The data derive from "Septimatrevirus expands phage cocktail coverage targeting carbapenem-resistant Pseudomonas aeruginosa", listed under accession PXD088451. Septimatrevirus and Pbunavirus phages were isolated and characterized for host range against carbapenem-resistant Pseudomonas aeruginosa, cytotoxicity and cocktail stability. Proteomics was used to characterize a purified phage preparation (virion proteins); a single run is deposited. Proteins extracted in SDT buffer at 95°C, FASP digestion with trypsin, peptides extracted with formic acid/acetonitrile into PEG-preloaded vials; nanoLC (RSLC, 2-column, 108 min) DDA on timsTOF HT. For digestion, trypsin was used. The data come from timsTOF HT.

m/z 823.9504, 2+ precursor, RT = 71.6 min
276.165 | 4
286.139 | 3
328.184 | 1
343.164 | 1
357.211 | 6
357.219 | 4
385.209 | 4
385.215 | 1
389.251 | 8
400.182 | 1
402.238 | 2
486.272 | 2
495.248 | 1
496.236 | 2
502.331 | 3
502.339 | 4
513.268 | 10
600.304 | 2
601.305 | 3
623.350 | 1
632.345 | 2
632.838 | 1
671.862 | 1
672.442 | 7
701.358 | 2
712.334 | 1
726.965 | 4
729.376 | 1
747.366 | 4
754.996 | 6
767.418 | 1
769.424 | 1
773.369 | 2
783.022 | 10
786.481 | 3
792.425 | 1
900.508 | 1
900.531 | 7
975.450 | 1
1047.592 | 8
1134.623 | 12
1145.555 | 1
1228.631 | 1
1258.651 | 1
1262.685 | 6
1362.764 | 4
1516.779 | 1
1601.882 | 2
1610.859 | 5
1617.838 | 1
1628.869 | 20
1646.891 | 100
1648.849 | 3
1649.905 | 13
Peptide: LGDVQSFNNGLILTR
Confidence in the match: almost certain, 99%
Mods: none | Precursor error: +4.5 ppm | Matched intensity: 67%
Peak identities:
- y2, 276.17
- b3, 286.14
- internal DVQ, 343.16
- a4, 357.21
- b4, 385.21
- y3, 389.25
- internal GDVQ, 400.18
- b5-H2O, 495.25
- b5-NH3, 496.24
- y4, 502.33
- b5, 513.27
- b6, 600.30
- y6, 672.44
- b7, 747.37
- y14++, 767.42
- y7, 786.48
- y8, 900.53
- b9, 975.45
- y9, 1047.59
- y10, 1134.62
- b11, 1145.56
- b12, 1258.65
- y11, 1262.69
- y14-NH3, 1516.78
- parent, 1646.89